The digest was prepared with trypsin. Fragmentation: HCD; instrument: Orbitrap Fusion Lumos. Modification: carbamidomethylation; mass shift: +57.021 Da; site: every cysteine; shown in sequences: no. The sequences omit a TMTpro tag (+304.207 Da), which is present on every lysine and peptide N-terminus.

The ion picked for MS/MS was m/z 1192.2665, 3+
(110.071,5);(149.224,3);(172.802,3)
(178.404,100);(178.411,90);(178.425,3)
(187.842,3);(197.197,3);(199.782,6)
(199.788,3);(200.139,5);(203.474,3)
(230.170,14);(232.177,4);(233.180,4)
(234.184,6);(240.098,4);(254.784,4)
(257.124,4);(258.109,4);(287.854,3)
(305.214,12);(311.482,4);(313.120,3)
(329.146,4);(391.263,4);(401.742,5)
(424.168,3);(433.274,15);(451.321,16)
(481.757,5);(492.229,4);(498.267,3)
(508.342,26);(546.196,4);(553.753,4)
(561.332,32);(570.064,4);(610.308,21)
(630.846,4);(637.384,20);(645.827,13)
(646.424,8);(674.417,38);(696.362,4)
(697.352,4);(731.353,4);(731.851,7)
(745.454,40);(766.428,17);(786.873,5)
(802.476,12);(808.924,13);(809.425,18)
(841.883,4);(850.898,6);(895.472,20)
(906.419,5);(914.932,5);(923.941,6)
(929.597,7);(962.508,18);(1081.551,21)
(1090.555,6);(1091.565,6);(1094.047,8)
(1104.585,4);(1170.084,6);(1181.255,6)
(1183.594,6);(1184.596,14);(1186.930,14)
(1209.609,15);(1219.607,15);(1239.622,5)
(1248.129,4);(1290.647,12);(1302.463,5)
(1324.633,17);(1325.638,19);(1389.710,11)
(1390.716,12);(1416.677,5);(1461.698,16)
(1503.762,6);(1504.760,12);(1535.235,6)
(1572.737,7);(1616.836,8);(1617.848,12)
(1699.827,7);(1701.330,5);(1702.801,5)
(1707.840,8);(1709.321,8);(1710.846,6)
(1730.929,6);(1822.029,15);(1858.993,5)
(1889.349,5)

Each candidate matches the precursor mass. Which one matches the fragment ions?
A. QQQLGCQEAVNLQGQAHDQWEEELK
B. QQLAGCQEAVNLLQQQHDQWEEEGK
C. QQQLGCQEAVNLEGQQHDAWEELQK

It's B: QQLAGCQEAVNLLQQQHDQWEEEGK. Matches (b and y ions) = 5 for A, 23 for B and 4 for C.

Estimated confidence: 99%
Peak annotations:
m/z 451.321: y1 +K
m/z 508.342: y2 +G
m/z 637.384: y3 +E
m/z 766.428: y4 +E
m/z 895.472: y5 +E
m/z 1081.551: y6 +W
m/z 1209.609: y7 +Q
m/z 1324.633: y8 +D
m/z 1461.698: y9 +H
m/z 731.353: y9++
m/z 433.274: b1 +Q
m/z 561.332: b2 +Q
m/z 674.417: b3 +L
m/z 745.454: b4 +A
m/z 802.476: b5 +G
m/z 962.508: b6 +C
m/z 1090.555: b7 +Q
m/z 1219.607: b8 +E
m/z 1290.647: b9 +A
m/z 1389.710: b10 +V
m/z 1503.762: b11 +N
m/z 1616.836: b12 +L
m/z 1183.594: b18++
m/z 1572.737: y10-NH3
m/z 786.873: y10-NH3++
m/z 850.898: y11-NH3++
m/z 914.932: y12-NH3++
m/z 1170.084: y17-NH3++
m/z 646.424: a3
m/z 240.098: internal-QE-H2O
m/z 257.124: internal-QQ
m/z 258.109: internal-QE
m/z 329.146: internal-QEA
m/z 498.267: internal-LQQQ
m/z 110.071: immonium H
m/z 305.214: intact tag
m/z 731.851: y9++ isotope
m/z 1091.565: b7 isotope
m/z 1325.638: y8 isotope
m/z 1390.716: b10 isotope
m/z 1617.848: b12 isotope